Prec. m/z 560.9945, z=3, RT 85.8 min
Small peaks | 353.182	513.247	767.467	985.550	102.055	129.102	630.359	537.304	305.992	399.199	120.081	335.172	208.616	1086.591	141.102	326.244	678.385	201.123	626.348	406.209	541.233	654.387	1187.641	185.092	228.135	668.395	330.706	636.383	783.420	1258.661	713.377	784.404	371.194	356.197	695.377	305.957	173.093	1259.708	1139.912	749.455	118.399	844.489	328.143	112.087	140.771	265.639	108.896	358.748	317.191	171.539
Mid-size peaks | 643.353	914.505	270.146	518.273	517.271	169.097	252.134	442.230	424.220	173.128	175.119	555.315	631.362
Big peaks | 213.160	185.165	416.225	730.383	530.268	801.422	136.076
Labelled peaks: 175.119 -> y1 +R | 416.225 -> y4 +PSG | 208.616 -> y4^2 | 530.268 -> y5 +N | 265.639 -> y5^2 | 643.353 -> y6 +I | 730.383 -> y7 +S | 801.422 -> y8 +A | 914.505 -> y9 +L | 985.550 -> y10 +A | 1086.591 -> y11 +T | 1187.641 -> y12 +T | 213.160 -> b2 +VL | 326.244 -> b3 +L | 767.467 -> b8 | 399.199 -> y4-17 | 513.247 -> y5-17 | 749.455 -> b8-18 | 185.165 -> a2 | 555.315 -> prec-17^3 | 141.102 -> internal PA-28 | 169.097 -> internal PA | 173.093 -> internal AT | 173.128 -> internal SI-28 | 185.092 -> internal PS | 201.123 -> internal SI | 228.135 -> internal IN | 252.134 -> internal PAT-18 | 270.146 -> internal PAT | 371.194 -> internal PATT | 442.230 -> internal PATTA | 112.087 -> imm R-17
Sequence: VLLPATTALASINPSGR [99%]
Modified residues: none | Molecular formula: C74H129N21O23 | Calculated mass: 1679.9570 Da | Error: +2.8 ppm | Bonds covered: 12 of 16 | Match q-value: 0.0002 | Protein's organism: Clostridioides difficile | Measured neutral mass: 1679.962 Da | Residues the ladder does not order: V1-L2, P4-A5, P14-G16

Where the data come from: The sample comes from Clostridioides difficile 630. Recorded for this sample: strain: 630; material: spores; extract: total spore proteins, urea 8 M. The enzyme used for digestion was trypsin. Instrument: Q Exactive HF (fragmentation by HCD).